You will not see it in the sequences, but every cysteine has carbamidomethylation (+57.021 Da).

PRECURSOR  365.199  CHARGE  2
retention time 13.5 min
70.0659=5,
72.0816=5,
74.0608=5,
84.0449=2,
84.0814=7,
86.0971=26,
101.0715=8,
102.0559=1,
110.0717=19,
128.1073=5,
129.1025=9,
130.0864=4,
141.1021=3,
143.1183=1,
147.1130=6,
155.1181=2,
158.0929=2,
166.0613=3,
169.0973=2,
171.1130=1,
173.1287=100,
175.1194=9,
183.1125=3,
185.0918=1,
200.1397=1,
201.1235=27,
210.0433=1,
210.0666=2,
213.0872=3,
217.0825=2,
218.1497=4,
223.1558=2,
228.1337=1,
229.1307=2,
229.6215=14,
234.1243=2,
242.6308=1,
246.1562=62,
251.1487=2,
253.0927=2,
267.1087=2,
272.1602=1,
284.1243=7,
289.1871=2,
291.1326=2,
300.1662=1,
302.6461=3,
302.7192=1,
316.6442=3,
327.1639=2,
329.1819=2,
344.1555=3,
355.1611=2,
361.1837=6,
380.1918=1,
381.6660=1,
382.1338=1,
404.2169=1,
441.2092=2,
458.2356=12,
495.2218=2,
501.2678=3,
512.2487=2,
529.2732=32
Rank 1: TVAPDAR
Match confidence: firm, 99%
Competing matches: -
Modifications: none | Molecular formula: C30H52N10O11 | Monoisotopic mass: 728.3817 Da | Intensity explained: 69% | Bond coverage: 5 of 6 | Protein match: Vitellogenin-6 (vit-6, P18948) | Species: Caenorhabditis elegans | Observed mass: 728.383 Da | Order taken from the database: T1-V2
Ion assignments:
- Imm-P, 70.07
- Imm-V, 72.08
- a1, 74.06
- int. AP-CO, 141.10
- int. VA-CO, 143.12
- y1-NH3, 158.09
- int. AP, 169.10
- int. VA, 171.11
- a2, 173.13
- y1, 175.12
- b2-H2O, 183.11
- int. PD-CO, 185.09
- b2, 201.12
- int. PD, 213.09
- y2-NH3, 229.13
- y4²⁺, 229.62
- y2, 246.16
- b3, 272.16
- int. APD, 284.12
- y3-NH3, 344.16
- int. APDA, 355.16
- y3, 361.18
- y4-NH3, 441.21
- y4, 458.24
- y5-NH3, 512.25
- y5, 529.27

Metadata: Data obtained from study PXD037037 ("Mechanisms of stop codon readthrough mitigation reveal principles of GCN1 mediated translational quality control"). The study covers Caenorhabditis elegans and Homo sapiens. Enzyme: trypsin. How were the spectra acquired? On Q Exactive HF, using HCD.